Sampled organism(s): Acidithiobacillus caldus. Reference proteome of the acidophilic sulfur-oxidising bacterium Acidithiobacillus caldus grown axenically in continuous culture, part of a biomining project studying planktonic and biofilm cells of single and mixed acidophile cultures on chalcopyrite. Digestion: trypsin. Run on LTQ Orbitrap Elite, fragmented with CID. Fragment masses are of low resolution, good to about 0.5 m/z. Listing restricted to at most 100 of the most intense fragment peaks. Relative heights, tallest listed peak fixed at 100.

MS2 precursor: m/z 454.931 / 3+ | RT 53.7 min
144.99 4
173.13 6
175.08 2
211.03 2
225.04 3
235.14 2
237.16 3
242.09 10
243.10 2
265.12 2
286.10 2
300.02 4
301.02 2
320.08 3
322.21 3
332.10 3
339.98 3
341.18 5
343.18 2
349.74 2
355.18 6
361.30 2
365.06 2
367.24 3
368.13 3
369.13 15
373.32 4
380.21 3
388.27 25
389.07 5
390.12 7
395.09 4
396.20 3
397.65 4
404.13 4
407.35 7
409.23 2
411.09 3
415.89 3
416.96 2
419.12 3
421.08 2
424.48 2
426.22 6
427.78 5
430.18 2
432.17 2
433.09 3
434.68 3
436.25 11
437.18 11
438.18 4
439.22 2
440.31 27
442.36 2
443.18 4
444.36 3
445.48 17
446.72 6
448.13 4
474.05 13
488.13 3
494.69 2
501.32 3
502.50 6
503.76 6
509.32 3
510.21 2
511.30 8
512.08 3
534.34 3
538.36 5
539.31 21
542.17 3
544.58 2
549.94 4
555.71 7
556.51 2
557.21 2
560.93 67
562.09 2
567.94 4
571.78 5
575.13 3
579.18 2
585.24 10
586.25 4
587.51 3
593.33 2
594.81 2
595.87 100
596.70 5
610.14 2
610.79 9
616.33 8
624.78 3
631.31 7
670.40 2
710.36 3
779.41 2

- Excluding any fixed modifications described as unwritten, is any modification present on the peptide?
  Nope.

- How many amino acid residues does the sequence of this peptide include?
  12 amino acid residues.

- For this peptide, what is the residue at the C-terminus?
  Lysine, written K.

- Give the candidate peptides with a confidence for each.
  TALAFLEQVSRK - confident, 99%

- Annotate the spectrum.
  173.13: b2+; 539.31: y9++; 595.87: y10++

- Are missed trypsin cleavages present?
  Yes: after R11 (1 in all).

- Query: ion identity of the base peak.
  Identity of m/z 595.87: y10++ - the last 10 residues (LAFLEQVSRK), charge 2+.

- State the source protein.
  Small ribosomal subunit protein uS2 (rpsB, A0A1E7YJM5), residues 54 to 65.

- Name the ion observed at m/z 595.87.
  m/z: 595.87 | Ion: y10++ | Description: the last 10 residues (LAFLEQVSRK), charge 2+